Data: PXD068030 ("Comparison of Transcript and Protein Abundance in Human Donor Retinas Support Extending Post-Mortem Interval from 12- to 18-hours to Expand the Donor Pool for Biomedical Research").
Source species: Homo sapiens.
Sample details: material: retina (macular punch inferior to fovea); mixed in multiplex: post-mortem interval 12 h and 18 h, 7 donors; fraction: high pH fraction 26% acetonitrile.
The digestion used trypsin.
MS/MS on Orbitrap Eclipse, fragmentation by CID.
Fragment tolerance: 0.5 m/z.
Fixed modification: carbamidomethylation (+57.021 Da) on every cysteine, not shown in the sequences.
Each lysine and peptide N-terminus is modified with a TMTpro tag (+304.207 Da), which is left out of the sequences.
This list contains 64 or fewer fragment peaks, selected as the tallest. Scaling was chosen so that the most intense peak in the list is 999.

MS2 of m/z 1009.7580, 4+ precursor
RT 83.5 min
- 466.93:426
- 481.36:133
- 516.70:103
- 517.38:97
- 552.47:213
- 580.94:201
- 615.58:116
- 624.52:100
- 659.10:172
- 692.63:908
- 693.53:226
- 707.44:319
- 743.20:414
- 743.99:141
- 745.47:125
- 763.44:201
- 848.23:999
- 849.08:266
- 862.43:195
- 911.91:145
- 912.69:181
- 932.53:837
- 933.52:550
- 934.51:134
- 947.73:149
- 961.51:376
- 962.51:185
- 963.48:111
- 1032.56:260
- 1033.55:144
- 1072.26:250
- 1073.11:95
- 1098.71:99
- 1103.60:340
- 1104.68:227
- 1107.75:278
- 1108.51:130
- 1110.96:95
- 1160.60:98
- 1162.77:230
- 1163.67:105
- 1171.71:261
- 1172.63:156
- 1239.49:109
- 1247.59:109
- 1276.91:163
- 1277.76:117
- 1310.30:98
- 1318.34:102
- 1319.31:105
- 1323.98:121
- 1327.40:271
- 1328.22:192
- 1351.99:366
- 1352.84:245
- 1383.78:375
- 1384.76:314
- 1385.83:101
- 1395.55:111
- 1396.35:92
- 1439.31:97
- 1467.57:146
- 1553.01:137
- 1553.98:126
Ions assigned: y9^2 466.93 | y14^2 692.63 | y6 707.44 | y15^2 743.20 | y17^2 848.23 | b5 862.43 | y18^2 911.91 | y9 932.53 | y9+i 933.52 | y19^2 947.73 | b6 961.51 | b6+i 962.51 | b7 1032.56 | b7+i 1033.55 | b18^2 1072.26 | b19-H2O^2 1098.71 | b8 1103.60 | b8+i 1104.68 | b19^2 1107.75 | b9 1160.60 | b20-H2O^2 1162.77 | b20^2 1171.71 | b10 1247.59 | b22^2 1276.91 | b23-H2O^2 1318.34 | b23^2 1327.40 | y26^2 1351.99 | y14 1383.78 | y14+i 1384.76 | y29^2 1467.57 | b28^2 1553.01
Peptide: GSYSYVAAGSSGNDYDLMAQPITPGPSIPGAPQPIPR
Posterior probability: 0.90
Alternative assignments: -
Monoisotopic mass: 4035.0009 Da
Mass error: +0.5 ppm
Backbone bonds with an ion: 14 of 36
From protein: Lysine-specific histone demethylase 1A (KDM1A, O60341)
Species: Homo sapiens
Neutral mass: 4035.003 Da
Order not shown by the fragments: G1-Y5, G12-M18, P21-I22, P24-I28, P29-A31, P32-R37